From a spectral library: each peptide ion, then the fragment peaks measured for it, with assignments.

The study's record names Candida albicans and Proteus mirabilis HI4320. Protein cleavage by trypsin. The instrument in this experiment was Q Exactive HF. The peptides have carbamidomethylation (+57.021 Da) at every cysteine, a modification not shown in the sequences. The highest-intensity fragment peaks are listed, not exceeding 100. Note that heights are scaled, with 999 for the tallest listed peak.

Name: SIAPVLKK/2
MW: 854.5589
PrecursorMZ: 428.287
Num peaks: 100
120.081 70
128.107 72
129.066 16
129.102 399 y1-H2O
130.050 23
130.087 75 y1-NH3
136.075 152
136.086 15
138.091 26
141.102 113
147.113 110 y1
148.060 22
155.081 10
155.094 10
155.117 16
156.102 32
157.108 15
157.133 20
158.092 24
166.061 13
169.097 166
169.133 117
171.149 18
173.128 999 a2
175.118 119
183.112 111 b2-H2O
185.129 16
186.090 13
197.128 135
197.163 14
199.180 16
201.123 443 b2
209.140 13
212.102 13
212.139 16
218.972 16
231.113 34
237.134 13
239.150 13
240.134 192
240.167 14
242.149 36
242.186 139
244.164 29 a3
247.108 11
250.154 16
255.145 18
257.160 37
257.196 21 y2-H2O
258.143 60
260.194 11
266.124 22
267.117 26
268.165 112 int(APV)
272.171 65
275.171 43
275.207 106 y2
282.182 15 int(IAP)
292.709 23 y5 2+
303.146 40
310.212 71 int(PVL)
313.186 15
314.195 15
320.172 24
325.224 57
329.191 14
338.181 29
352.198 12
353.211 38
353.256 31
354.154 11
355.210 17
357.188 52
371.240 46
379.208 10
381.250 51 int(IAPV)
388.294 86 y3
400.228 31
438.305 24 int(PVLK)
456.169 22
456.318 16
459.292 47
466.240 24
467.135 11
481.274 11
484.161 60
487.360 41 y4
488.257 19
509.342 16
530.327 54
537.315 51
543.328 14
584.411 162 y5
585.319 14
603.307 53
604.324 19
627.378 52
637.435 15
655.448 147 y6
661.361 50
Estimated confidence: probable, 90%
Other contenders: SLAPVLKK (unlikely, 5%)

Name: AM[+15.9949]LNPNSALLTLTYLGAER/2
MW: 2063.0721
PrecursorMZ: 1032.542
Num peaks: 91
120.081 92
127.087 52
129.102 367
136.076 115 immonium Y
138.055 999
138.066 63
147.112 63
155.081 97 b2-CH4SO
158.093 42 y1-NH3
159.077 65 int(SA)
167.081 56
171.112 41 int(LG)
173.129 62
175.118 326 y1
183.113 79
183.149 88
184.108 52 int(NP-CO)
185.129 47 int(AL)
186.123 75
193.290 39
195.076 51
197.128 67
199.072 50
199.145 57
200.140 53 int(LN-CO)
201.123 125
202.053 479
211.144 141
212.102 257 int(NP)
219.079 915 b2
225.121 44
228.134 152 int(LN)
229.117 63
233.131 72 int(M[+15.9949]L-CO)
233.164 60
243.134 49
246.184 40
254.151 57
258.145 62
261.125 160 int(M[+15.9949]L)
261.155 40
268.164 120 b3-CH4SO
271.073 58
281.123 58 int(PNS-H2O)
289.121 49
299.135 190 int(PNS)
302.842 73
304.163 47 y2
310.212 216
311.172 85
332.162 260 b3
333.124 69
337.189 64
347.175 43
352.162 90
353.143 43
370.173 165 int(PNSA)
375.166 103 int(M[+15.9949]LN)
382.207 133 b4-CH4SO
394.174 56
395.168 49
401.184 117
415.196 44 y4-NH3
432.219 262 y4
446.205 146 b4
466.233 57
483.257 130 int(PNSAL)
545.304 145 y5
579.313 55
708.364 168 y6
709.378 56
809.415 301 y7
922.491 232 y8
1023.544 474 y9
1024.535 238
1136.627 402 y10
1249.719 288 y11
1251.714 47
1320.756 136 y12
1321.743 126
1407.768 160 y13
1521.789 47
1522.825 60
1542.787 53
1601.839 118 y15-NH3
1602.809 49
1618.879 569 y15
1619.876 654 y15 13C
1732.892 107 y16
1733.922 59
1880.606 47
Estimated confidence: confident, 99%

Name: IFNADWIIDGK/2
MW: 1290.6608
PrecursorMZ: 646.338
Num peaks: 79
120.081 999 immonium F
120.091 72
129.102 141 y1-H2O
132.081 30
136.076 540
143.118 107
143.423 30
145.982 33
147.113 65 y1
158.092 76
159.091 259 immonium W
161.332 29
169.060 45
169.133 29
172.150 33
175.119 236
179.021 33
185.128 62
185.165 72
186.087 196
186.124 83 y2-H2O
187.071 40
204.134 289 y2
213.159 43
216.407 72
233.092 119
233.165 505 a2
240.134 77
251.102 252
258.143 43
261.160 133 b2
262.118 118
271.177 119
274.117 48
279.098 991
284.196 66
286.140 99 int(IDG)
287.512 32
288.205 38
300.168 61
301.115 147 int(NAD)
301.150 43 y3-H2O
302.114 145
319.161 274 y3
325.185 47
326.899 32
343.197 56
350.135 723
353.216 44
370.246 60
373.151 114 int(ADW)
375.202 35 b3
387.271 33
392.183 51
403.200 57
414.233 50 y4-H2O
415.197 82 int(DWI)
421.206 102
424.254 45
432.247 290 y4
442.268 47
448.184 50 int(FNAD)
449.201 68
459.201 37
486.231 39
487.194 118 int(NADW)
488.314 43
537.338 45
545.338 401 y5
600.275 70
658.427 250
729.461 534
731.422 52
842.544 502
846.431 89 y7
941.602 96
1012.647 83
1031.513 55 y9
1178.579 55 y10
Estimated confidence: confident, 99%

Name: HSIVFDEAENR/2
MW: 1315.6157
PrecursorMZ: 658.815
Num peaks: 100
120.081 287 immonium F
129.103 401
130.086 209
131.081 60
136.076 174
141.102 70
143.118 100
147.113 356
157.096 74
157.110 101 y1-H2O
157.134 108
158.093 269 y1-NH3
159.113 59
169.096 61
171.113 92
173.129 71
175.119 999 y1
180.077 73
185.092 88
185.128 139
185.165 58
187.108 105
197.103 80 a2
198.087 69
199.180 87
201.123 112
205.062 61
216.098 89
218.690 78
225.099 418 b2
226.081 91
227.066 57
227.174 61
228.134 62
230.114 87
231.061 180
237.124 187
239.175 95
240.098 110
240.135 65
244.092 85
245.078 87
248.069 119
254.119 56
254.150 86
257.161 80
258.145 96
260.197 209
261.156 116
272.137 57 y2-NH3
272.171 95
276.162 65
282.182 67
284.197 83
286.140 539
289.131 79
289.162 130 y2
290.161 157
292.177 59
298.214 56
302.098 147
302.161 95
320.171 80 b3-H2O
338.183 157 b3
344.188 154
353.180 103
353.223 82
367.236 92
371.229 200
385.244 79
399.223 249
431.255 66
432.265 159
457.275 87
466.304 78
489.243 91 y4
530.304 103
546.275 106
558.229 61
618.282 210 y5
640.404 66
641.335 106
642.329 134
650.337 73
736.334 267
750.373 92
751.379 131
787.407 101
794.371 95
851.363 65
880.380 157 y7
901.437 105
902.444 114
920.486 58
921.485 104
979.446 98 y8
1092.536 137 y9
1093.519 70
1179.557 137 y10
1180.536 86
Estimated confidence: confident, 99%